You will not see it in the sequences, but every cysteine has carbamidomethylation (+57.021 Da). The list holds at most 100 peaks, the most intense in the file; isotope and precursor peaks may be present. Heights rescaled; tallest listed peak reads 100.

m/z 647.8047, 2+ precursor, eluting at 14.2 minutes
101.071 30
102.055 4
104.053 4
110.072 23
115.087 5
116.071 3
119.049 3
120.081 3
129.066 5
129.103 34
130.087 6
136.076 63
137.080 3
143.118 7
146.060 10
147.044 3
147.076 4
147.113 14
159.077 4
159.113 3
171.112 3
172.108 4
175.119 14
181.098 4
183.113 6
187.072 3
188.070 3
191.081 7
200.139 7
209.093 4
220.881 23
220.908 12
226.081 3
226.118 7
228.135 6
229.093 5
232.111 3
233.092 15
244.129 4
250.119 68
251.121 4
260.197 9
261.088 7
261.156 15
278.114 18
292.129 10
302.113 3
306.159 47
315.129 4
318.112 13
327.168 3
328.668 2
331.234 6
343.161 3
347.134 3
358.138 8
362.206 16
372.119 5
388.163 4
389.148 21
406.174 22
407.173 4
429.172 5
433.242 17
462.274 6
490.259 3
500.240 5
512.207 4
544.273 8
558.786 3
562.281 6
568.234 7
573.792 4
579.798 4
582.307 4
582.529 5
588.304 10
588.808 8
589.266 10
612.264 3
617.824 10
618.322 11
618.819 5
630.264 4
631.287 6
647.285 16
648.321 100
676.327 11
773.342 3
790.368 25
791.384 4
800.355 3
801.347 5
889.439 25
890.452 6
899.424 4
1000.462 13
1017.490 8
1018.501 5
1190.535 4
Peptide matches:
- NYQVNNEATNK, 99%
Modified residues: none
Formula: C53H83N17O21
Error: -0.1 ppm
Share of listed intensity explained: 49%
Organism: Plasmodium falciparum
Measured neutral mass: 1293.595 Da
Peak identities: 250.119 [a2]; 136.076 [imm Y]; 129.103 [y1-H2O]; 101.071 [imm Q]; 889.439 [y8]; 790.368 [y7]; 406.174 [b3]; 389.148 [b3-NH3]; 278.114 [b2]; 433.242 [y4]; 362.206 [y3]; 261.156 [y2]; 147.113 [y1]; 1000.462 [y9-NH3]; 676.327 [y6]; 292.129 [internal YQ]; 358.138 [internal NNE]; 544.273 [y5-H2O]; 1017.490 [y9]; 200.139 [internal QV-CO]; 261.088 [b2-NH3]; 130.087 [y1-NH3]; 228.135 [internal QV]; 562.281 [y5]; 229.093 [internal NN]; 1018.501 [y9 isotope]; 429.172 [internal NNEA]; 500.240 [y9-H2O++]; 407.173 [b3 isotope]; 251.121 [a2 isotope]; 388.163 [b3-H2O]; 315.129 [internal NEA]; 102.055 [imm E]; 244.129 [y2-NH3]; 773.342 [y7-NH3]; 137.080 [imm Y isotope]

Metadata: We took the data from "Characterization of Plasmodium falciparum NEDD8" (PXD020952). The sample was sourced from Plasmodium falciparum D10. Recorded for this sample: strain: D10; material: asexual erythrocytic stage parasites (saponin-isolated); genotype: expressing HA-tagged PfNEDD8; treatment: anti-HA immunoprecipitation; medium: RPMI1640-albumax in human erythrocytes; time: asynchronous culture; extract: anti-HA immunoprecipitate, in-gel trypsin digest. The protease used was trypsin. Mass spectrometer Q Exactive HF, fragmentation HCD.